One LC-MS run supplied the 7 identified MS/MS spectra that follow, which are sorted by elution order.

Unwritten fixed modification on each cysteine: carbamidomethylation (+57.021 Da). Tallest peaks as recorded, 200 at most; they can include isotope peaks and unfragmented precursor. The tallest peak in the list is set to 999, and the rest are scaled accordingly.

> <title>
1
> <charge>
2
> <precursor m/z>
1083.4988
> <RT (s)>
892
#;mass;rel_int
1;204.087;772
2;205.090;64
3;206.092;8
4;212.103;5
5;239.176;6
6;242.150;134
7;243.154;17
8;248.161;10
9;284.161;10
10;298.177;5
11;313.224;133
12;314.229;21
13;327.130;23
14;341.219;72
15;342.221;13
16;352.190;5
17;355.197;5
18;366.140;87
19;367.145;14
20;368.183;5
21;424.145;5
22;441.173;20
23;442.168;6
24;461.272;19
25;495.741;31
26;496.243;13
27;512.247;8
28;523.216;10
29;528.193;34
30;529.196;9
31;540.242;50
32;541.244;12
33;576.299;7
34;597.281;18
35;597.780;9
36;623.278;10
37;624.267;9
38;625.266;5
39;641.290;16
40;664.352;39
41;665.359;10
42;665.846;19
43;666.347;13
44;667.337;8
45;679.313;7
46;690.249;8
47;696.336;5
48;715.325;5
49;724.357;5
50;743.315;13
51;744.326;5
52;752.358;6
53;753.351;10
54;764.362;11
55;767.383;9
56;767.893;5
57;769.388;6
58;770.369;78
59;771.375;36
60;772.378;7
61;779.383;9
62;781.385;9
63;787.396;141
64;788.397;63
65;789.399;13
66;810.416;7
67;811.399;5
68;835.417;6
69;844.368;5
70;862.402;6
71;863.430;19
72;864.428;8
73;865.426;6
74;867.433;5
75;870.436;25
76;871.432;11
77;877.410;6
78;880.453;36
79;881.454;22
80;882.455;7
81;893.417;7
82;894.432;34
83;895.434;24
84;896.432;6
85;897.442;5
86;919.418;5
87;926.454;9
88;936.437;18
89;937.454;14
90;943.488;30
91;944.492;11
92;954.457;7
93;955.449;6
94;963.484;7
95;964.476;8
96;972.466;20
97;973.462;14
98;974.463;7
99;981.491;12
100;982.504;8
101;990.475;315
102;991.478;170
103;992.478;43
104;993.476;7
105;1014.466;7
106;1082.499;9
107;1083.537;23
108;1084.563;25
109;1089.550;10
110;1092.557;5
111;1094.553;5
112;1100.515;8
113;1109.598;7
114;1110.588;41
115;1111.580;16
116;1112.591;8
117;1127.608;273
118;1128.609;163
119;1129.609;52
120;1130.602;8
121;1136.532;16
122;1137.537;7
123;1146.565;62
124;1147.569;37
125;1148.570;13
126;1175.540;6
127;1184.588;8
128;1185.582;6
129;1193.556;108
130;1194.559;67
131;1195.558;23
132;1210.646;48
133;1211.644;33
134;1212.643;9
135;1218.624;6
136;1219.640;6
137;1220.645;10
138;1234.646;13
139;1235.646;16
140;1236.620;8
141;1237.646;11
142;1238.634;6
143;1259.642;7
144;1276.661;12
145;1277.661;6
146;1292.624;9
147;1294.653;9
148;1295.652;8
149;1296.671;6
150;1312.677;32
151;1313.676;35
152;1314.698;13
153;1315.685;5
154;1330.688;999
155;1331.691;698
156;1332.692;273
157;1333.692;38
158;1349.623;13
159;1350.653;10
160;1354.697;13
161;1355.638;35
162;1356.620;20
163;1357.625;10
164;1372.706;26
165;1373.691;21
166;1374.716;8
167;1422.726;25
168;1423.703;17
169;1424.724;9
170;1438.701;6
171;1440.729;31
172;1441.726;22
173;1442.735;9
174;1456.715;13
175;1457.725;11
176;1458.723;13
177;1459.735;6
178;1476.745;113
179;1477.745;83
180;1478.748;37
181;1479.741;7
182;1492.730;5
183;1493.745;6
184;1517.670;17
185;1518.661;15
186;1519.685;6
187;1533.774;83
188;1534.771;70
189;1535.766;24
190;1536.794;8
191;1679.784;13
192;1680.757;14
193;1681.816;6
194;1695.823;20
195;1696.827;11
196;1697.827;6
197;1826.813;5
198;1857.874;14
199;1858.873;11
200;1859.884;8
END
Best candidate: AIGVPNDN[Glycan:HexNAc2Hex3Fuc1]VTK
Estimated confidence: 90%
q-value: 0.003
Assigned peaks: 204.09 oxonium HexNAc, 205.09 oxonium HexNAc isotope, 206.09 oxonium HexNAc 2nd isotope, 212.10 internal PN, 242.15 b3, 243.15 b3 isotope, 313.22 a4, 314.23 a4 isotope, 327.13 internal PND, 341.22 b4, 342.22 b4 isotope, 366.14 oxonium HexHexNAc, 367.15 oxonium HexHexNAc isotope, 441.17 internal PNDN, 461.27 y4, 528.19 oxonium Hex2HexNAc, 529.20 oxonium Hex2HexNAc isotope, 540.24 internal PNDNV, 541.24 internal PNDNV isotope, 641.29 internal PNDNVT, 665.85 Y1^2+, 666.35 Y1^2+ isotope, 764.36 b8-NH3, 770.37 y7-NH3, 771.38 y7-NH3 isotope, 772.38 y7-NH3 2nd isotope, 787.40 y7, 788.40 y7 isotope, 789.40 y7 2nd isotope, 863.43 b9-NH3, 864.43 b9-NH3 isotope, 865.43 b9-NH3 2nd isotope, 880.45 b9, 881.45 b9 isotope, 882.46 b9 2nd isotope, 943.49 y9, 944.49 y9 isotope, 1127.61 Y0, 1128.61 Y0 isotope, 1129.61 Y0 2nd isotope, 1330.69 Y1, 1331.69 Y1 isotope, 1332.69 Y1 2nd isotope, 1333.69 Y1 3rd isotope, 1476.75 Y1+Fuc, 1477.75 Y1+Fuc isotope, 1478.75 Y1+Fuc 2nd isotope, 1479.74 Y1+Fuc 3rd isotope, 1533.77 Y2, 1534.77 Y2 isotope, 1535.77 Y2 2nd isotope, 1695.82 Y3, 1696.83 Y3 isotope, 1697.83 Y3 2nd isotope, 1857.87 Y4, 1858.87 Y4 isotope, 1859.88 Y4 2nd isotope

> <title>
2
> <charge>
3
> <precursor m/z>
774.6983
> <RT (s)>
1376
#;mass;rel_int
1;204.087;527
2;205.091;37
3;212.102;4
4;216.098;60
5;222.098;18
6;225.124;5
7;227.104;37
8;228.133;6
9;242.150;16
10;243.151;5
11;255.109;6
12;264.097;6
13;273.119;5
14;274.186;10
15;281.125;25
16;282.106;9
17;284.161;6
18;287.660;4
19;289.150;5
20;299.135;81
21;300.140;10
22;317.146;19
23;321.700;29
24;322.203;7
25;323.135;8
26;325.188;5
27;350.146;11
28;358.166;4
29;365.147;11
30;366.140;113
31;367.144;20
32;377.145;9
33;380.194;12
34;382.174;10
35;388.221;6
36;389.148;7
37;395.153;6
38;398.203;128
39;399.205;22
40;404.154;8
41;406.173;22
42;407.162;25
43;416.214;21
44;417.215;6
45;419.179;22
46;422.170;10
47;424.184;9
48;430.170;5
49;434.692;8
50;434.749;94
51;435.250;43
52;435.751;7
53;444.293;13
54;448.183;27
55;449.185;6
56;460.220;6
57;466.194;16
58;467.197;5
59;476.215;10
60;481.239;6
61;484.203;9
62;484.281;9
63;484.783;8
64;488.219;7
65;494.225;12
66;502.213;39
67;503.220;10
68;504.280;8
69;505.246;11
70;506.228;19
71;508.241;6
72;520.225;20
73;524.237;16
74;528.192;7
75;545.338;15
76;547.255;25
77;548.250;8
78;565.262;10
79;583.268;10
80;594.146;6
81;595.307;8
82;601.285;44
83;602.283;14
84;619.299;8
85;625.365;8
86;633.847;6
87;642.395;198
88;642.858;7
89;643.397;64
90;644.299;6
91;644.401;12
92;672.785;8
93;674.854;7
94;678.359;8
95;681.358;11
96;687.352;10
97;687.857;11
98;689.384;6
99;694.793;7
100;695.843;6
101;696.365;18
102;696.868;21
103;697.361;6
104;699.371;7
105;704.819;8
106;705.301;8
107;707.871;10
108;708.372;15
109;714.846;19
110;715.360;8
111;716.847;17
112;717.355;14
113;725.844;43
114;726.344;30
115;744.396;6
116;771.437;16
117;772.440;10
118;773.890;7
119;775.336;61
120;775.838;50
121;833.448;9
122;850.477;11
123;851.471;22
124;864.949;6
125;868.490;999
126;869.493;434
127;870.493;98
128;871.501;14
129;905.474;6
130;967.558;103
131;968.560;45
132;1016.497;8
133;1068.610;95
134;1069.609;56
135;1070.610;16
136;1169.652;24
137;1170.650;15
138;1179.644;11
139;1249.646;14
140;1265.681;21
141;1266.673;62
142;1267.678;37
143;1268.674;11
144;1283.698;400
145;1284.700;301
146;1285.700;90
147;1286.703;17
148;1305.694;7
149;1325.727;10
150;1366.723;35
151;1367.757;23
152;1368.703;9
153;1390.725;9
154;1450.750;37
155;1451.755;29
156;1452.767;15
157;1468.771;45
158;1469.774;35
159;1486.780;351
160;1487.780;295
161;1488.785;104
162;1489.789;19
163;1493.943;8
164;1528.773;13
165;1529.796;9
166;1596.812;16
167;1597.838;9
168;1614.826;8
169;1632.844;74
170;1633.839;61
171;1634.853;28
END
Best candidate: N[Glycan:HexNAc2Hex3Fuc1]TTVPEPTGIVR
Estimated confidence: 90%
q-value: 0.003
Assigned peaks: 204.09 oxonium HexNAc, 205.09 oxonium HexNAc isotope, 216.10 b2, 227.10 internal PE, 299.14 b3-H2O, 300.14 b3-H2O isotope, 317.15 b3, 321.70 y6^2+, 322.20 y6^2+ isotope, 366.14 oxonium HexHexNAc, 367.14 oxonium HexHexNAc isotope, 388.22 a4, 398.20 b4-H2O, 399.21 b4-H2O isotope, 416.21 b4, 417.22 b4 isotope, 434.75 y8^2+, 435.25 y8^2+ isotope, 435.75 y8^2+ 2nd isotope, 444.29 y4, 545.34 y5, 595.31 internal PEPTGI, 642.40 y6, 643.40 y6 isotope, 644.40 y6 2nd isotope, 771.44 y7, 772.44 y7 isotope, 850.48 y8-H2O, 851.47 y8-NH3, 868.49 y8, 869.49 y8 isotope, 870.49 y8 2nd isotope, 871.50 y8 3rd isotope, 967.56 y9, 968.56 y9 isotope, 1068.61 y10, 1069.61 y10 isotope, 1070.61 y10 2nd isotope, 1169.65 y11, 1170.65 y11 isotope, 1283.70 Y0, 1284.70 Y0 isotope, 1285.70 Y0 2nd isotope, 1286.70 Y0 3rd isotope, 1486.78 Y1, 1487.78 Y1 isotope, 1488.79 Y1 2nd isotope, 1489.79 Y1 3rd isotope, 1632.84 Y1+Fuc, 1633.84 Y1+Fuc isotope, 1634.85 Y1+Fuc 2nd isotope

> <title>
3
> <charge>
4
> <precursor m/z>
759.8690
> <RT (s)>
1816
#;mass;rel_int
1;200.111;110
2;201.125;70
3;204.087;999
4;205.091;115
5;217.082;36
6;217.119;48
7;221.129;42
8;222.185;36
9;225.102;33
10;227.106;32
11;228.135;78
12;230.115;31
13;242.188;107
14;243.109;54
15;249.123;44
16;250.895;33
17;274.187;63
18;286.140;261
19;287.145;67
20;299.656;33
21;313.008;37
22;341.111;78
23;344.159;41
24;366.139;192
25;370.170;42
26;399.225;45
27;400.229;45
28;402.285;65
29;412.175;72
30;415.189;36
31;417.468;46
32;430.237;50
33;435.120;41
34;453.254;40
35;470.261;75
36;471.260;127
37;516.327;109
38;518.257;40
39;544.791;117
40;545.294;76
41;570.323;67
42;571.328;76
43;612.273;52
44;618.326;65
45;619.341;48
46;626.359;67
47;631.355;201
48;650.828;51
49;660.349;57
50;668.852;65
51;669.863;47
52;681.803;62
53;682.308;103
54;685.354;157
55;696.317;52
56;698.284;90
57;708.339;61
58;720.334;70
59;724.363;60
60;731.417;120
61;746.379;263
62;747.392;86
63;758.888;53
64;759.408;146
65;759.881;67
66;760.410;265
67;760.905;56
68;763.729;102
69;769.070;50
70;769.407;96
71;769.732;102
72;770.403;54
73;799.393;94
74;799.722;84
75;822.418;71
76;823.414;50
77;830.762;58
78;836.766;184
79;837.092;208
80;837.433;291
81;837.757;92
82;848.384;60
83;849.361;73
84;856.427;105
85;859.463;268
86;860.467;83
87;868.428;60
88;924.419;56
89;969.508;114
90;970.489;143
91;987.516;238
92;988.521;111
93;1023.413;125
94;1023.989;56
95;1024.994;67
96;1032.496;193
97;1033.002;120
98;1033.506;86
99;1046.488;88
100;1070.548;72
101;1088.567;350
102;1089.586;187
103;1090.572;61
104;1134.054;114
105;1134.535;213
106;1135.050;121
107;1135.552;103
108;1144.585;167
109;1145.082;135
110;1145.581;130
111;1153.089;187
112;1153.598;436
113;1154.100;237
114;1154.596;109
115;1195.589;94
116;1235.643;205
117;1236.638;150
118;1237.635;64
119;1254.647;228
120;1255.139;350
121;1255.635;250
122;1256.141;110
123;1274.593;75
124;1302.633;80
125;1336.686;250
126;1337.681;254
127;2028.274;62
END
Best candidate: LKGGDVDGN[Glycan:HexNAc2Hex2]ITFTQLDDNKVR as its M+1 isotope
Estimated confidence: 90%
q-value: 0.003
Assigned peaks: 204.09 oxonium HexNAc, 205.09 oxonium HexNAc isotope, 221.13 internal TF-CO, 228.14 internal NI, 230.12 internal TQ, 242.19 b2, 249.12 internal TF, 274.19 y2, 366.14 oxonium HexHexNAc, 402.29 y3, 430.24 y7^2+, 453.25 b5-H2O, 471.26 b5, 516.33 y4, 544.79 y9^2+, 545.29 y9^2+ isotope, 570.32 b6, 571.33 b6 isotope, 618.33 y10^2+, 631.36 y5, 650.83 b13-H2O^2+, 668.85 y11^2+, 685.35 b7, 724.36 b8-H2O, 746.38 y6, 769.07 Y0^3+, 769.41 Y0^3+ isotope, 836.77 Y1^3+, 856.43 b9, 859.46 y7, 860.47 y7 isotope, 868.43 y15^2+, 969.51 b10, 970.49 y8-NH3, 987.52 y8, 988.52 y8 isotope, 1023.99 y19-NH3^2+, 1032.50 y19^2+, 1033.00 y19^2+ isotope, 1033.51 y19^2+ 2nd isotope, 1070.55 b11, 1088.57 y9, 1153.09 Y0^2+, 1153.60 Y0^2+ isotope, 1154.10 Y0^2+ 2nd isotope, 1154.60 Y0^2+ 3rd isotope, 1235.64 y10, 1236.64 y10 isotope, 1237.64 y10 2nd isotope, 1254.65 Y1^2+, 1255.14 Y1^2+ isotope, 1255.64 Y1^2+ 2nd isotope, 1256.14 Y1^2+ 3rd isotope, 1336.69 y11, 1337.68 y11 isotope

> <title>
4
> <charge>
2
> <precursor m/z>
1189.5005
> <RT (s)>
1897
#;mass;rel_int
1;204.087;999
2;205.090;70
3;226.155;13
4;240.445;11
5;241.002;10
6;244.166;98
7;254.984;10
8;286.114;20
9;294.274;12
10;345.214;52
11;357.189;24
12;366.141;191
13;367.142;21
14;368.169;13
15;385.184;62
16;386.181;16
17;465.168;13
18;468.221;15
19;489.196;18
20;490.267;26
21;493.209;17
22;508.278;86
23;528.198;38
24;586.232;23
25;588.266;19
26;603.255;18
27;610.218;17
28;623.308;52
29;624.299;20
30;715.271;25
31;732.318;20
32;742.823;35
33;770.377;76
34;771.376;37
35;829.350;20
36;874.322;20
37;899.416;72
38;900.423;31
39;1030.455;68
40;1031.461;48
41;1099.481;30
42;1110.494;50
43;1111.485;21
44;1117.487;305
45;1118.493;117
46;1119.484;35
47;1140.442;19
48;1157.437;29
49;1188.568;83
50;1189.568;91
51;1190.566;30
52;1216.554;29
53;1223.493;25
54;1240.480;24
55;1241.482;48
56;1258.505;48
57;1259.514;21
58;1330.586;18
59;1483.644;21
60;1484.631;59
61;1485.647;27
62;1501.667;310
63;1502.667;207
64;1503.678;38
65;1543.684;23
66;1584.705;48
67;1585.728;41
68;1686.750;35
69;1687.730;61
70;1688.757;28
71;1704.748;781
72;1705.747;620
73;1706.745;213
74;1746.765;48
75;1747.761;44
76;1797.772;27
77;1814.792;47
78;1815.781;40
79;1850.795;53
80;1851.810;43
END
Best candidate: GNN[Glycan:HexNAc2Hex2Fuc1]VSMEFDYTPK
Estimated confidence: 90%
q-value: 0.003
Assigned peaks: 204.09 oxonium HexNAc, 205.09 oxonium HexNAc isotope, 226.16 y2-H2O, 244.17 y2, 286.11 b3, 345.21 y3, 357.19 a4, 366.14 oxonium HexHexNAc, 367.14 oxonium HexHexNAc isotope, 385.18 b4, 490.27 y4-H2O, 508.28 y4, 528.20 oxonium Hex2HexNAc, 586.23 b6-NH3, 603.26 b6, 623.31 y5, 715.27 b7-NH3, 770.38 y6, 771.38 y6 isotope, 899.42 y7, 900.42 y7 isotope, 1030.46 y8, 1031.46 y8 isotope, 1099.48 y9-H2O, 1117.49 y9, 1118.49 y9 isotope, 1140.44 b10-NH3, 1216.55 y10, 1241.48 b11-NH3, 1258.51 b11, 1259.51 b11 isotope, 1330.59 y11, 1501.67 Y0, 1502.67 Y0 isotope, 1503.68 Y0 2nd isotope, 1704.75 Y1, 1705.75 Y1 isotope, 1706.75 Y1 2nd isotope, 1850.80 Y1+Fuc, 1851.81 Y1+Fuc isotope

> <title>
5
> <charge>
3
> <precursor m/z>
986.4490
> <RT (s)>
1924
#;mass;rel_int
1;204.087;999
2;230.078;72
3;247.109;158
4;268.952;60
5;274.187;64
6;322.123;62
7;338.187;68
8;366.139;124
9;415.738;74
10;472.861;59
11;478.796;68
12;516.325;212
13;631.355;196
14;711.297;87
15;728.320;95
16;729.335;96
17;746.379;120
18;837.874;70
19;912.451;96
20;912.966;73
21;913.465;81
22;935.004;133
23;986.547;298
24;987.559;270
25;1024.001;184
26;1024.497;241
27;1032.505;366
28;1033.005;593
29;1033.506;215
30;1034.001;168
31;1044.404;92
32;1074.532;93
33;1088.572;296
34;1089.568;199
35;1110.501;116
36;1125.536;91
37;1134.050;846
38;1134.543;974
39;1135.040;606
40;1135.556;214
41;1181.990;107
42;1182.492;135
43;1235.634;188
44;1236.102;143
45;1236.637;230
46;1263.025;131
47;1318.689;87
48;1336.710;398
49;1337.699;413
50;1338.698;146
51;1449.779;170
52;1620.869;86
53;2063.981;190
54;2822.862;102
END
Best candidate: GGDVDGN[Glycan:HexNAc2Hex3]ITFTQLDDNKVR as its M+1 isotope
Estimated confidence: 90%
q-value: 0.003
Assigned peaks: 204.09 oxonium HexNAc, 230.08 b3, 274.19 y2, 366.14 oxonium HexHexNAc, 516.33 y4, 631.36 y5, 711.30 b8-NH3, 728.32 b8, 746.38 y6, 1032.51 Y0^2+, 1033.01 Y0^2+ isotope, 1033.51 Y0^2+ 2nd isotope, 1034.00 Y0^2+ 3rd isotope, 1088.57 y9, 1089.57 y9 isotope, 1134.05 Y1^2+, 1134.54 Y1^2+ isotope, 1135.04 Y1^2+ 2nd isotope, 1235.63 y10, 1236.64 y10 isotope, 1318.69 y11-H2O, 1449.78 y12, 2063.98 Y0

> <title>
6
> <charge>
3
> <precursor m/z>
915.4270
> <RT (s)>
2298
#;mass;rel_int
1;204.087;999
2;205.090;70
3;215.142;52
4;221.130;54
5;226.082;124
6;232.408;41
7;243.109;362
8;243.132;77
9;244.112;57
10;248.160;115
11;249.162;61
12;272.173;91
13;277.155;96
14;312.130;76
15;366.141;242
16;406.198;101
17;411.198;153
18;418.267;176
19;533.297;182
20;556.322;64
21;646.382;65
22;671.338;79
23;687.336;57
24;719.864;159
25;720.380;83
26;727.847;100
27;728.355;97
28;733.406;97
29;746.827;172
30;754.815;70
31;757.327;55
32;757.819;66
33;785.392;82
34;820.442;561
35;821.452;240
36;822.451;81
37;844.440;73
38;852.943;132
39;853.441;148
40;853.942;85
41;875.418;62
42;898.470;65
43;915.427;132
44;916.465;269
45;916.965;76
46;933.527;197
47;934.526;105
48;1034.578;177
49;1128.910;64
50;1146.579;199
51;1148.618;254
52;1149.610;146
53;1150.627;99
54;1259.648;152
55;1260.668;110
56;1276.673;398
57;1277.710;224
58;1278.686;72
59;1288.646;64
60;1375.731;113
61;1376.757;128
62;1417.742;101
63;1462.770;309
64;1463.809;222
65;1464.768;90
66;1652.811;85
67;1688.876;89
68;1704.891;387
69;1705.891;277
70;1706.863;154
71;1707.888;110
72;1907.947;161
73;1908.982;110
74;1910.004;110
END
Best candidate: NQSVQNTISSIDGLTK with an N-glycan of about 1038 Da, composition not settled, taking the precursor as the M+1 isotope peak
Estimated confidence: 90%
Assigned peaks: 204.09 oxonium HexNAc, 205.09 oxonium HexNAc isotope, 215.14 internal TI, 226.08 b2-NH3, 243.11 b2, 244.11 b2 isotope, 248.16 y2, 312.13 b3-H2O, 366.14 oxonium HexHexNAc, 411.20 b4-H2O, 418.27 y4, 533.30 y5, 646.38 y6, 733.41 y7, 820.44 y8, 821.45 y8 isotope, 822.45 y8 2nd isotope, 852.94 Y0^2+, 853.44 Y0^2+ isotope, 853.94 Y0^2+ 2nd isotope, 933.53 y9, 934.53 y9 isotope, 1034.58 y10, 1148.62 y11, 1259.65 y12-NH3, 1276.67 y12, 1375.73 y13, 1462.77 y14, 1704.89 Y0, 1705.89 Y0 isotope, 1907.95 Y1

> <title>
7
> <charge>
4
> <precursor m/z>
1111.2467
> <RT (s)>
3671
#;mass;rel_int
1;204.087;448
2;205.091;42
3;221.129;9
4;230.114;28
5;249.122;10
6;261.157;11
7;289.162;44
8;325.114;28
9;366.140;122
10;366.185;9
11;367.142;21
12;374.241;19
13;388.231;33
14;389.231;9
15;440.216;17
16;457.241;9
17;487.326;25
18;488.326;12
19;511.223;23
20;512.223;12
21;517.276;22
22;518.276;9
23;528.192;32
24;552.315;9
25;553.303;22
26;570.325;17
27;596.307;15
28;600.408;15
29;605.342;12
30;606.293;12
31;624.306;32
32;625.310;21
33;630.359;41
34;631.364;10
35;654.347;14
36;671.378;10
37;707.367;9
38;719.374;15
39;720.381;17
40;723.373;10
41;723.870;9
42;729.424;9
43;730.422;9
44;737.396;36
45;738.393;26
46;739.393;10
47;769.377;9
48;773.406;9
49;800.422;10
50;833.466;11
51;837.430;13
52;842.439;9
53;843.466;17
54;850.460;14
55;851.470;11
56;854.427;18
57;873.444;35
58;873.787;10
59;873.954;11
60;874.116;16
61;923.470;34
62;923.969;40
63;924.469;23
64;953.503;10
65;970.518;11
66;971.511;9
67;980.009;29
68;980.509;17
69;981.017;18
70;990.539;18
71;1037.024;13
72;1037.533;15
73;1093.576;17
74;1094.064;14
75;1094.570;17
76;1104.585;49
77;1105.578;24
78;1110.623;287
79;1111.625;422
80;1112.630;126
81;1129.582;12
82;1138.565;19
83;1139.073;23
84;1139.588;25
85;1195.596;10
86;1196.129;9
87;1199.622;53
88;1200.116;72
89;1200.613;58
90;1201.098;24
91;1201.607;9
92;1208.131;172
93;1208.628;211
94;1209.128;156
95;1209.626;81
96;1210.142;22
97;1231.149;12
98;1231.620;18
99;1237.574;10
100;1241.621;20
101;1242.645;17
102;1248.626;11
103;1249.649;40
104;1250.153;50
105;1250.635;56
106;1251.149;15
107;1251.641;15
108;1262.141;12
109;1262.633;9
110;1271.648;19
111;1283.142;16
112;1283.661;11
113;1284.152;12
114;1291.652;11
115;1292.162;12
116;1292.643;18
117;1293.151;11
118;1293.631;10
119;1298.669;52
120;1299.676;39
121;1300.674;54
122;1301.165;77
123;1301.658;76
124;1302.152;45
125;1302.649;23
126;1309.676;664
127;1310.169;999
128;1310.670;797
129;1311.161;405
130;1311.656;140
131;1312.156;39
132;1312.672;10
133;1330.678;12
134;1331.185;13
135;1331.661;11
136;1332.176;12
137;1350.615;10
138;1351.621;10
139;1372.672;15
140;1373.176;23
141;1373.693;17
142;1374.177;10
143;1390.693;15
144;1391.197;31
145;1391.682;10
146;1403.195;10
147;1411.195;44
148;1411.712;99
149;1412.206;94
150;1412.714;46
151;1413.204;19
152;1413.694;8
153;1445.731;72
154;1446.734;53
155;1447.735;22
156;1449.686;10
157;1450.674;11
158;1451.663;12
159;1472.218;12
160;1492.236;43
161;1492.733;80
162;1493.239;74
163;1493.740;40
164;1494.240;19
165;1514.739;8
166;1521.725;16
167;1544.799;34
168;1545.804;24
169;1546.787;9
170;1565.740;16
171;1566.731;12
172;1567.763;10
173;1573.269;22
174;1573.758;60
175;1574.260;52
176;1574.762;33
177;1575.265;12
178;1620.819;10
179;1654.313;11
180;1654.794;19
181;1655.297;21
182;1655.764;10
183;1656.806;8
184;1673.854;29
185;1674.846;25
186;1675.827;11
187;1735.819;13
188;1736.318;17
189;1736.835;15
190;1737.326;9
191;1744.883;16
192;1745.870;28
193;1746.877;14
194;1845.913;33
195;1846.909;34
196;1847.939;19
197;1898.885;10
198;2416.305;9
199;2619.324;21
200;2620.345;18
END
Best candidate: SAALNLTAEVFGHNFNVLEVGGR, glycosylated (about 2027 Da of glycan, composition uncertain)
Estimated confidence: 90%
Assigned peaks: 204.09 oxonium HexNAc, 205.09 oxonium HexNAc isotope, 230.11 b3, 289.16 y3, 366.14 oxonium HexHexNAc, 367.14 oxonium HexHexNAc isotope, 388.23 y4, 389.23 y4 isotope, 440.22 b5-NH3, 517.28 y5, 518.28 y5 isotope, 528.19 oxonium Hex2HexNAc, 553.30 b6-NH3, 570.33 b6, 630.36 y6, 631.36 y6 isotope, 654.35 b7-NH3, 671.38 b7, 723.37 y13^2+, 723.87 y13^2+ isotope, 837.43 y15^2+, 843.47 y8, 854.43 b9-NH3, 873.44 Y1^3+, 923.47 y17^2+, 923.97 y17^2+ isotope, 924.47 y17^2+ 2nd isotope, 953.50 b10-NH3, 970.52 b10, 980.01 y18^2+, 980.51 y18^2+ isotope, 981.02 y18^2+ 2nd isotope, 990.54 y9, 1037.02 y19^2+, 1037.53 y19^2+ isotope, 1093.58 y20^2+, 1104.59 y10, 1208.13 Y0^2+, 1208.63 Y0^2+ isotope, 1209.13 Y0^2+ 2nd isotope, 1209.63 Y0^2+ 3rd isotope, 1298.67 y12, 1299.68 y12 isotope, 1300.67 y12 2nd isotope, 1309.68 Y1^2+, 1310.17 Y1^2+ isotope, 1310.67 Y1^2+ 2nd isotope, 1311.16 Y1^2+ 3rd isotope, 1411.20 Y2^2+, 1445.73 y13, 1446.73 y13 isotope, 1447.74 y13 2nd isotope, 1492.24 Y3^2+, 1492.73 Y3^2+ isotope, 1493.24 Y3^2+ 2nd isotope, 1493.74 Y3^2+ 3rd isotope, 1544.80 y14, 1545.80 y14 isotope, 1573.27 Y4^2+, 1573.76 Y4^2+ isotope, 1574.26 Y4^2+ 2nd isotope, 1574.76 Y4^2+ 3rd isotope, 1673.85 y15, 1674.85 y15 isotope, 1744.88 y16, 1845.91 y17, 1846.91 y17 isotope

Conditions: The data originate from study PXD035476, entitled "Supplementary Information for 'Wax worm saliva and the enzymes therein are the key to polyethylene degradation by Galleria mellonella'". Biological source: Galleria mellonella. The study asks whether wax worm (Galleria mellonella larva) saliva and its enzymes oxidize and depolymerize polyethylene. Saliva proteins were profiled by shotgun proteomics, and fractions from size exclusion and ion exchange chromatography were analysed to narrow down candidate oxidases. Conditions of this sample: material: saliva; time: larva; medium: beeswax. Protease used: trypsin. Instrument used: Q Exactive HF.